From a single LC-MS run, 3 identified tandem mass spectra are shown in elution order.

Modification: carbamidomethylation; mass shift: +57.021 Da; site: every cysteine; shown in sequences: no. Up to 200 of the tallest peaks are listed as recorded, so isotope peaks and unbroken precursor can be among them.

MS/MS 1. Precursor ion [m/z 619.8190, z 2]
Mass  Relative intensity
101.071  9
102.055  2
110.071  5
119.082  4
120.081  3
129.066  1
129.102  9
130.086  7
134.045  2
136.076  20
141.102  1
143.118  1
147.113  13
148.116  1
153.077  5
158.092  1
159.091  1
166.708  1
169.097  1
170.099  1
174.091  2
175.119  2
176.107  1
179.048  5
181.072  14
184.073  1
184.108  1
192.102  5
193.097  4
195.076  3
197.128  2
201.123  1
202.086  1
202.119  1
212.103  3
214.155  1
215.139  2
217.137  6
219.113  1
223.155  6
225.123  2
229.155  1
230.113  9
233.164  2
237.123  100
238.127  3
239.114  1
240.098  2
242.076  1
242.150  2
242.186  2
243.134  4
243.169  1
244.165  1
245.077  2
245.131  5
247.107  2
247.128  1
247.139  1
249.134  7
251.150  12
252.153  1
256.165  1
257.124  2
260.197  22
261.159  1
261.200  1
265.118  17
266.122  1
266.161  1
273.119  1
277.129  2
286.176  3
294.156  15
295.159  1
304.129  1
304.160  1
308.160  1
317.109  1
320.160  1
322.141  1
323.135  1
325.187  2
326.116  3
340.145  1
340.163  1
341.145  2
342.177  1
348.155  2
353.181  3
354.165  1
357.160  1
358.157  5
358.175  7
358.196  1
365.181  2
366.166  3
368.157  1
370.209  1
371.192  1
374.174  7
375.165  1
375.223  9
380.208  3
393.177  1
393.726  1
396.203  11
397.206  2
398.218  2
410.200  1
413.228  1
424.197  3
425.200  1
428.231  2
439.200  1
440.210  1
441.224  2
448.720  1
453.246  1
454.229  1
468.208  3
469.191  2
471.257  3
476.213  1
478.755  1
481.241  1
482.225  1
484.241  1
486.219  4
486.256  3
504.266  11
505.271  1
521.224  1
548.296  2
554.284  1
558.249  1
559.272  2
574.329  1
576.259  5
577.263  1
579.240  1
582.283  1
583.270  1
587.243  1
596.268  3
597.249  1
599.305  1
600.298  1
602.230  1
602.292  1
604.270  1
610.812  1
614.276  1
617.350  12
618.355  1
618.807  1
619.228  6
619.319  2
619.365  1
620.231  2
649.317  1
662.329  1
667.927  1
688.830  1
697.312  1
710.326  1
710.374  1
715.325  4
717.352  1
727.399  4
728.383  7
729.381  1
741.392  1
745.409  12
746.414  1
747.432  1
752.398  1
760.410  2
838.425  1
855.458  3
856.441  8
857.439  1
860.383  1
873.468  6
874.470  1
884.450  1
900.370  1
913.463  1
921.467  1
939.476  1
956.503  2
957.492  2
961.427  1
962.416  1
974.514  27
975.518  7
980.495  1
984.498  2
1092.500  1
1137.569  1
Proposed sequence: TYTQQLEDLK (prob. 0.99)
Mass error: +3.6 ppm
Fragment matches: 101.071 -> immonium Q, 102.055 -> immonium E, 129.102 -> y1-H2O, 130.086 -> y1-NH3, 136.076 -> immonium Y, 147.113 -> y1, 148.116 -> y1 isotope, 202.119 -> internal-TQ-CO, 212.103 -> internal-TQ-H2O, 214.155 -> internal-QL-CO, 215.139 -> internal-LE-CO, 225.123 -> internal-LE-H2O, 230.113 -> internal-TQ, 237.123 -> a2, 238.127 -> a2 isotope, 242.150 -> internal-QL, 242.186 -> y2-H2O, 243.134 -> internal-LE, 243.169 -> y2-NH3, 245.077 -> internal-ED, 247.107 -> b2-H2O, 257.124 -> internal-QQ, 260.197 -> y2, 261.200 -> y2 isotope, 265.118 -> b2, 266.122 -> b2 isotope, 340.163 -> internal-TQQ-H2O, 348.155 -> b3-H2O, 353.181 -> internal-QLE-H2O, 358.175 -> internal-TQQ, 358.196 -> y3-NH3, 366.166 -> b3, 370.209 -> internal-QQL, 371.192 -> internal-QLE, 375.165 -> internal-YTQ-H2O, 375.223 -> y3, 393.177 -> internal-YTQ, 428.231 -> y7-H2O²⁺, 471.257 -> internal-TQQL, 476.213 -> b4-H2O, 478.755 -> y8-H2O²⁺, 486.219 -> internal-QLED, 486.256 -> y4-H2O, 504.266 -> y4, 505.271 -> y4 isotope, 604.270 -> b5-H2O, 610.812 -> p-H2O²⁺, 617.350 -> y5, 618.355 -> y5 isotope, 717.352 -> b6-H2O, 727.399 -> y6-H2O, 728.383 -> y6-NH3, 729.381 -> y6-NH3 isotope, 745.409 -> y6, 746.414 -> y6 isotope, 855.458 -> y7-H2O, 856.441 -> y7-NH3, 857.439 -> y7-NH3 isotope, 873.468 -> y7, 874.470 -> y7 isotope, 956.503 -> y8-H2O, 957.492 -> y8-NH3, 961.427 -> b8-H2O, 962.416 -> b8-NH3, 974.514 -> y8, 975.518 -> y8 isotope, 1137.569 -> y9

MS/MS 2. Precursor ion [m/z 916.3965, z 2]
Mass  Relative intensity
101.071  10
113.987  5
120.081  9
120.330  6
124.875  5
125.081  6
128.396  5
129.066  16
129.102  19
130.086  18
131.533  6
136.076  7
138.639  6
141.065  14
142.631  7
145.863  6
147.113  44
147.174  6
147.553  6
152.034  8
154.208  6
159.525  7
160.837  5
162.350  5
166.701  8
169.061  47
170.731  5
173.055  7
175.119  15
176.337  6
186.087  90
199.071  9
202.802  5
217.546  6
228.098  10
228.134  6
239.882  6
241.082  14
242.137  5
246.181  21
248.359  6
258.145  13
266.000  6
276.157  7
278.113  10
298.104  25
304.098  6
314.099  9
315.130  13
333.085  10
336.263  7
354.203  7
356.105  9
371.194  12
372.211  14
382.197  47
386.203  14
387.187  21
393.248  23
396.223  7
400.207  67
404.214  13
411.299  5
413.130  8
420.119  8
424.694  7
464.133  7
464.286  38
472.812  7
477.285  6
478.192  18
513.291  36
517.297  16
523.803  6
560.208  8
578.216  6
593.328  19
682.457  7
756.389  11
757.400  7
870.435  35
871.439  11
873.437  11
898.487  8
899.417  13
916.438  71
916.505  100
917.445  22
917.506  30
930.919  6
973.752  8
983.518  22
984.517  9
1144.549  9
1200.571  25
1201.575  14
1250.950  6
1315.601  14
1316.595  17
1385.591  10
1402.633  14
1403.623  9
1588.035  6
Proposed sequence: GQEDSN(+0.98)GCINYEAFVK (prob. 0.99)
Mass error: +2.9 ppm
Fragment matches: 101.071 -> immonium Q, 120.081 -> immonium F, 129.102 -> y1-H2O, 130.086 -> y1-NH3, 136.076 -> immonium Y, 147.113 -> y1, 169.061 -> b2-NH3, 186.087 -> b2, 246.181 -> y2, 298.104 -> b3-NH3, 315.130 -> b3, 333.085 -> internal-N(+0.98)GC, 393.248 -> y3, 413.130 -> b4-NH3, 420.119 -> internal-SN(+0.98)GC, 464.286 -> y4, 478.192 -> internal-NYEA, 593.328 -> y5, 756.389 -> y6, 870.435 -> y7, 871.439 -> y7 isotope, 983.518 -> y8, 984.517 -> y8 isotope, 1200.571 -> y10, 1201.575 -> y10 isotope, 1315.601 -> y11, 1316.595 -> y11 isotope, 1385.591 -> y12-NH3, 1402.633 -> y12

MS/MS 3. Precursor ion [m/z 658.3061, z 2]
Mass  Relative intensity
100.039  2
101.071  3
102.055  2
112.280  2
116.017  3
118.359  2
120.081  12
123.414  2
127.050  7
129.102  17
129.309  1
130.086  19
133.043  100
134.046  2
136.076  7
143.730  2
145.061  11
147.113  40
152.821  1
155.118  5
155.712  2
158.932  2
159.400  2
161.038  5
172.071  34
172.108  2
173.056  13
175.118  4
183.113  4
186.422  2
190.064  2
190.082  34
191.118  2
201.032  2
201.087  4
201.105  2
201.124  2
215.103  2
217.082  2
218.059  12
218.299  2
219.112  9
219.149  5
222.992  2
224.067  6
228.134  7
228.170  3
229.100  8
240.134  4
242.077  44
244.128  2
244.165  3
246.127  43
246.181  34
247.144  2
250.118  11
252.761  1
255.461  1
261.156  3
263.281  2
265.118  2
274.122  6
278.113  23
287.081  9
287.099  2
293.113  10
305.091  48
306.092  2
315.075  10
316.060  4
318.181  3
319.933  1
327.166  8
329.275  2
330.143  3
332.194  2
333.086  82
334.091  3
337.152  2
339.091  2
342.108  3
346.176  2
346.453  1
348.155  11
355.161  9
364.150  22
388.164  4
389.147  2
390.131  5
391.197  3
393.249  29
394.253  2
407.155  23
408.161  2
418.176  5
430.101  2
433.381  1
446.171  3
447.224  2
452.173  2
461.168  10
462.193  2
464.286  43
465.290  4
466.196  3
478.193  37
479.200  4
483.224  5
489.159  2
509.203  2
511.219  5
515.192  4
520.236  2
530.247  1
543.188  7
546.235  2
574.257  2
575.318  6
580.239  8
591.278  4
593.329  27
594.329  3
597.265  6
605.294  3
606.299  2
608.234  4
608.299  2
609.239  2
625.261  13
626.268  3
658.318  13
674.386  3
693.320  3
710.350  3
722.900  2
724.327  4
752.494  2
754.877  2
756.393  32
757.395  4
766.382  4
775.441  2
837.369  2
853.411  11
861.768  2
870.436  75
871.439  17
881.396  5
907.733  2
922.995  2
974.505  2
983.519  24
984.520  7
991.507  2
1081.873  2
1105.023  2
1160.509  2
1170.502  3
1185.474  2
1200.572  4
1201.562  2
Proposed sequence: N(+0.98)GCINYEAFVK (prob. 0.99)
Mass error: +4.7 ppm
Fragment matches: 102.055 -> immonium E, 120.081 -> immonium F, 129.102 -> y1-H2O, 130.086 -> y1-NH3, 133.043 -> immonium C(cam), 134.046 -> immonium C(cam) isotope, 136.076 -> immonium Y, 145.061 -> a2, 147.113 -> y1, 173.056 -> b2, 190.064 -> internal-GC-CO, 191.118 -> internal-AF-CO, 201.087 -> internal-EA, 218.059 -> internal-GC, 219.112 -> internal-AF, 219.149 -> internal-FV-CO, 228.134 -> internal-IN, 228.170 -> y2-H2O, 246.127 -> internal-CI-CO, 246.181 -> y2, 247.144 -> internal-FV, 250.118 -> internal-NY-CO, 265.118 -> internal-YE-CO, 274.122 -> internal-CI, 278.113 -> internal-NY, 293.113 -> internal-YE, 305.091 -> a3, 306.092 -> a3 isotope, 315.075 -> b3-H2O, 316.060 -> b3-NH3, 318.181 -> internal-AFV, 330.143 -> internal-EAF-H2O, 333.086 -> b3, 334.091 -> b3 isotope, 348.155 -> internal-EAF, 364.150 -> internal-YEA, 388.164 -> internal-CIN, 389.147 -> internal-NYE-H2O, 391.197 -> internal-INY, 393.249 -> y3, 394.253 -> y3 isotope, 407.155 -> internal-NYE, 408.161 -> internal-NYE isotope, 418.176 -> a4, 446.171 -> b4, 447.224 -> internal-EAFV, 464.286 -> y4, 465.290 -> y4 isotope, 478.193 -> internal-NYEA, 479.200 -> internal-NYEA isotope, 511.219 -> internal-YEAF, 520.236 -> internal-INYE, 543.188 -> b5-NH3, 575.318 -> y5-H2O, 593.329 -> y5, 594.329 -> y5 isotope, 756.393 -> y6, 757.395 -> y6 isotope, 853.411 -> y7-NH3, 870.436 -> y7, 871.439 -> y7 isotope, 983.519 -> y8, 984.520 -> y8 isotope, 1200.572 -> y10

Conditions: In terms of species, the sample is from Homo sapiens. Conditions of this sample: clinical group: histologically normal; time: adult; material: heart; extract: basic reversed-phase peptide fractionation; method: basic reversed-phase fractionation, LTQ Orbitrap Velos; fraction: 01. Peptide fragmentation: HCD.